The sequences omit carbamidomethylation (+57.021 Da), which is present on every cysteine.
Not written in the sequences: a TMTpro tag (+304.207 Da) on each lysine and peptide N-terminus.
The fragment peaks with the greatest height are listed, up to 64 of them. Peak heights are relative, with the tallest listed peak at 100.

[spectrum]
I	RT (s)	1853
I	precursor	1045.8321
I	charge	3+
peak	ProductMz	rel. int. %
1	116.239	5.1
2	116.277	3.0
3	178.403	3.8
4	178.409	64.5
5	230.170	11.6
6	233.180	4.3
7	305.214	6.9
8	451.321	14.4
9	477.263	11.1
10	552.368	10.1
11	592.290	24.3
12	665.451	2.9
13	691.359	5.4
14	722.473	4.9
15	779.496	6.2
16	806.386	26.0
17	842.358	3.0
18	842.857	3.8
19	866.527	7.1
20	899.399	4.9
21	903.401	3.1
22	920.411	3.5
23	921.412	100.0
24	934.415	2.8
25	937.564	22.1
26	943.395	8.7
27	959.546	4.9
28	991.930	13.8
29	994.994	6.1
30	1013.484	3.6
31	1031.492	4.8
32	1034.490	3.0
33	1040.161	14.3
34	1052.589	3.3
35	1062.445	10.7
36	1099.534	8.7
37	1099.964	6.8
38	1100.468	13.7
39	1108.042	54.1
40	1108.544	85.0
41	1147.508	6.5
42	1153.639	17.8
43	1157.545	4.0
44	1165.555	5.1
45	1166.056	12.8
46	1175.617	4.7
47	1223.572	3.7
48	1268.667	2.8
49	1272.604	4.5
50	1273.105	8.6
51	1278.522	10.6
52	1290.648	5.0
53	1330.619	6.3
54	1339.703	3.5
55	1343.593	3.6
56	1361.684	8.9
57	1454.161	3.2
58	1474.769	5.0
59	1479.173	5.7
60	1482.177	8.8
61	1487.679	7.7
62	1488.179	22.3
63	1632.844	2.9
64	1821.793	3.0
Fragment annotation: 451.321: y1+; 552.368: y2+; 665.451: y3+; 722.473: y4+; 779.496: y5+; 866.527: y6+; 937.564: y7+; 1052.589: y8+; 1153.639: y9+; 1290.648: y10+; 1361.684: y11+; 1474.769: y12+; 1632.844: y14+; 994.994: y17++; 1108.042: y19++; 1165.555: y20++; 1272.604: y22++; 477.263: b2+; 592.290: b3+; 691.359: b4+; 806.386: b5+; 921.412: b6+; 1147.508: b8+; 1099.534: y19-NH3++; 903.401: b6-H2O+; 1040.161: precursor-NH3+++; 305.214: whole tag; 1108.544: y19++ isotope; 1166.056: y20++ isotope; 1273.105: y22++ isotope
Sequence: GDDVDDPENQNSALADTDASGGLTK and a sodium ion in place of a proton (+21.982 Da), position not fixed by the fragments 90%
Protein: A-kinase anchor protein 12 (AKAP12, Q02952)
Organism: Homo sapiens
Neutral mass: 3134.474 Da

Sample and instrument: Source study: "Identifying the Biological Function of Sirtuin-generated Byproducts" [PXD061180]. organism=Homo sapiens. Recorded for this sample: strain: HCT116; material: cell lysate; extract: soluble fraction after 48-58 °C heat gradient; multiplexed treatments: water control, O-acetyl-ADP-ribose, ADP-ribose, nicotinamide, NAD, AMP (1 mM each). The digestion used trypsin. The instrument in this experiment was Orbitrap Fusion Lumos; ions were fragmented by HCD.